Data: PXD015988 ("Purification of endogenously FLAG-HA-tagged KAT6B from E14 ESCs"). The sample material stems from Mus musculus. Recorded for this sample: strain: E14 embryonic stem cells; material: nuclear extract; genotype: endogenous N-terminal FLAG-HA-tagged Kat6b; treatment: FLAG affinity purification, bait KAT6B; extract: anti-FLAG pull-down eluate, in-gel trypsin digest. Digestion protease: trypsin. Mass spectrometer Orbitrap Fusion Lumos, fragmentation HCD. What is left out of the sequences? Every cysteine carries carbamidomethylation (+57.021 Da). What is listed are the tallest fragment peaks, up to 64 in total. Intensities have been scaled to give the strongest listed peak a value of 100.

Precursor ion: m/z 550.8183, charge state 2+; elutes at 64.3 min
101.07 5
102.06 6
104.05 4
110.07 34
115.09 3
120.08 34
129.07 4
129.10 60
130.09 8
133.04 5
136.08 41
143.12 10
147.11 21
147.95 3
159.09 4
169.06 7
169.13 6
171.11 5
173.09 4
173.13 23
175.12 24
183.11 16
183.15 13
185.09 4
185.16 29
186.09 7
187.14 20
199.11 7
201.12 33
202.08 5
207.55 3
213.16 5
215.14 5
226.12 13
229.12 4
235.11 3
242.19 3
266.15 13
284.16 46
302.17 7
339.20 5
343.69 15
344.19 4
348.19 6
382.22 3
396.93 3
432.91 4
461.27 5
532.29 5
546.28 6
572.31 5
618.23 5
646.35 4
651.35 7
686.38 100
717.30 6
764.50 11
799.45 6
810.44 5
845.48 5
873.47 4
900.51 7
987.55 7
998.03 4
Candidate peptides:
1. ISTIPQLNSK (0.99)
Mods: none; Formula: C48H85N13O16; Monoisotopic mass: 1099.6237 Da; Precursor mass error: -1.5 ppm; Share of listed intensity explained: 47%
Labelled peaks: [(147.11, "y1"), (348.19, "y3"), (461.27, "y4"), (686.38, "y6"), (343.69, "y6(2+)"), (900.51, "y8"), (987.55, "y9"), (201.12, "b2"), (302.17, "b3"), (129.10, "y1-H2O"), (130.09, "y1-NH3"), (572.31, "y5-NH3"), (183.11, "b2-H2O"), (284.16, "b3-H2O"), (173.13, "a2"), (339.20, "internal IPQ"), (101.07, "imm. Q")]